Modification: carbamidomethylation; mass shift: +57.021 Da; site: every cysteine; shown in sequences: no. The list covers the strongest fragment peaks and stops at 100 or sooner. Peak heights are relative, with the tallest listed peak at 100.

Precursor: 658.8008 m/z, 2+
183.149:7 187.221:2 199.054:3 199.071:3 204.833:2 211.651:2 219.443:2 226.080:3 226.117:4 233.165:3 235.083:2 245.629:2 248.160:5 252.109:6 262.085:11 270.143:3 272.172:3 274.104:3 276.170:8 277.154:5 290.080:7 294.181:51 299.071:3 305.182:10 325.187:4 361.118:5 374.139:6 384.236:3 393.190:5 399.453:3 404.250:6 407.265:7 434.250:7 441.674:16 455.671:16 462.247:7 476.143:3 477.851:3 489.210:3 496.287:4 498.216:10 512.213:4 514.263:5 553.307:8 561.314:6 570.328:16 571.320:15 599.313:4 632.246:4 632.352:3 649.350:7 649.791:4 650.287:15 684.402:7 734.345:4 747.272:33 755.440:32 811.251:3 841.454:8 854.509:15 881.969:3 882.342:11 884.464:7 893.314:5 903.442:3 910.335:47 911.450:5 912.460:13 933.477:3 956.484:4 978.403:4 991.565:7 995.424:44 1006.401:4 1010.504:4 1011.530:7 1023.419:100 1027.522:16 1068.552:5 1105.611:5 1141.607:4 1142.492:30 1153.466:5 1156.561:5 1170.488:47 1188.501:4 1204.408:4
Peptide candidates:
* CEADRDYLFK (0.99)
Modifications: only the fixed ones
Elemental formula: C57H85N15O19S
Monoisotopic mass: 1315.5867 Da
Explained intensity: 63%
Bonds covered: 9 of 9
From protein: Mitochondrial inner membrane protease ATP23 (CTHT_0022430, G0S437)
Observed mass: 1315.587 Da
Order taken from the database: none
Annotation:
| m/z | ion |
|---|---|
| 262.085 | a2+ |
| 276.170 | y2-H2O+ |
| 277.154 | y2-NH3+ |
| 290.080 | b2+ |
| 294.181 | y2+ |
| 361.118 | b3+ |
| 374.139 | b6++ |
| 407.265 | y3+ |
| 455.671 | b7++ |
| 476.143 | b4+ |
| 512.213 | b8++ |
| 514.263 | y8++ |
| 553.307 | y4-NH3+ |
| 570.328 | y4+ |
| 632.246 | b5+ |
| 649.791 | p-H2O++ |
| 650.287 | p-NH3++ |
| 747.272 | b6+ |
| 841.454 | y6+ |
| 882.342 | a7+ |
| 893.314 | b7-NH3+ |
| 910.335 | b7+ |
| 956.484 | y7+ |
| 995.424 | a8+ |
| 1006.401 | b8-NH3+ |
| 1023.419 | b8+ |
| 1027.522 | y8+ |
| 1142.492 | a9+ |
| 1153.466 | b9-NH3+ |
| 1156.561 | y9+ |
| 1170.488 | b9+ |

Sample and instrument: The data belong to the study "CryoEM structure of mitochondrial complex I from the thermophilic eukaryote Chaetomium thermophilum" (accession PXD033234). Sample from Thermochaetoides thermophila. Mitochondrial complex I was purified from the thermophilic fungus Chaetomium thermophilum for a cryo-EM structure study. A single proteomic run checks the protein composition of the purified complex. Conditions of this sample: material: purified mitochondrial complex I. Digested with trypsin. Mass spectrometer Orbitrap Fusion Lumos, fragmentation HCD.